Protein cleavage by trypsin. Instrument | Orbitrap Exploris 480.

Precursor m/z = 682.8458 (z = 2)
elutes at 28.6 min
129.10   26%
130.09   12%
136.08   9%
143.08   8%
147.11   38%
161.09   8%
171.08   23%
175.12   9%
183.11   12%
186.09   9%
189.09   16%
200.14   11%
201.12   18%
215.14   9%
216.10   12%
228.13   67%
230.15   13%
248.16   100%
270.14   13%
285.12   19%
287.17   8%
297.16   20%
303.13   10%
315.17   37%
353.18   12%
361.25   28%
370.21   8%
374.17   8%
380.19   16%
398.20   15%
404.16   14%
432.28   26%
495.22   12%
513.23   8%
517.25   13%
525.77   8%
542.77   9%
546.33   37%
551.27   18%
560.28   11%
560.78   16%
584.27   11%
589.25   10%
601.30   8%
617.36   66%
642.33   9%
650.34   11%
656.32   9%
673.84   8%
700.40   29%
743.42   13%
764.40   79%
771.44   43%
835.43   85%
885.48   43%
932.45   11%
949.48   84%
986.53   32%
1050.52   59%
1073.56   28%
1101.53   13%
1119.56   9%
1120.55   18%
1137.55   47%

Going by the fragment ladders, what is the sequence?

The precursor at m/z 682.8458 with charge 2+ has a neutral mass of 1363.677 Da.

Starting from water plus a proton (19.018), the y series reads from the C-terminus:
y1 147.11: +128.09 = K
y2 248.16: +101.05 = T
y3 361.25: +113.09 = L/I
y4 432.28: +71.03 = A
y5 546.33: +114.05 = N
y6 617.36: +71.03 = A
y7 764.40: +147.04 = M(+15.99)
y8 835.43: +71.03 = A
y9 949.48: +114.05 = N
y10 1050.52: +101.04 = T
y11 1137.55: +87.03 = S
Step from the final y ion to the whole peptide (MH+): 227.13 = a gap that may be A + R, or L/I + N, or Q + V (this step gives no order)

b ions in order from the N-terminus, measured from a proton (1.007):
b? 228.13: +227.12 = a gap that may be A + R, or L/I + N, or Q + V (this step gives no order)
b? 315.17: +87.04 = S
b? 601.30: +286.13 = an unassigned stretch

So far the sequence reads <227.12>STNAM(+15.99)ANALTK, with masses in place of the unread parts. L is written for L/I.

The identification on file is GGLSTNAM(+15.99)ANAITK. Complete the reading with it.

GGL accounts for the 227.12 gap (calc. 227.127).
Whole peptide: calculated 1363.677 Da, measured 1363.677.

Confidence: firm, 99%
Ions assigned: 248.16: y(2), 835.43: y(8), 949.48: y(9), 764.40: y(7), 228.13: b(3), 617.36: y(6), 1050.52: y(10), 1137.55: y(11), 771.44: y(8)-CH4SO, 885.48: y(9)-CH4SO, 147.11: y(1), 315.17: b(4), 546.33: y(5), 986.53: y(10)-CH4SO, 700.40: y(7)-CH4SO, 1073.56: y(11)-CH4SO, 361.25: y(3), 129.10: y(1)-H2O, 432.28: y(4), 171.08: int ST-H2O, 297.16: b(4)-H2O, 285.12: int STN-H2O, 201.12: int LS, 189.09: int ST, 398.20: b(5)-H2O, 404.16: int NAM(+15.99)A, 517.25: y(10)-NH3++, 230.15: y(2)-H2O, 216.10: int TN, 183.11: int LS-H2O, 130.09: y(1)-NH3, 584.27: b(7)-NH3, 932.45: y(9)-NH3, 200.14: a(3), 560.28: y(11)-H2O++, 303.13: int STN, 215.14: int IT, 186.09: int NA, 161.09: int ST-CO, 525.77: y(10)++, 513.23: b(6)-NH3, 374.17: int STNA, 287.17: a(4), 601.30: b(7), 673.84: precursor-H2O++, 370.21: int ANAI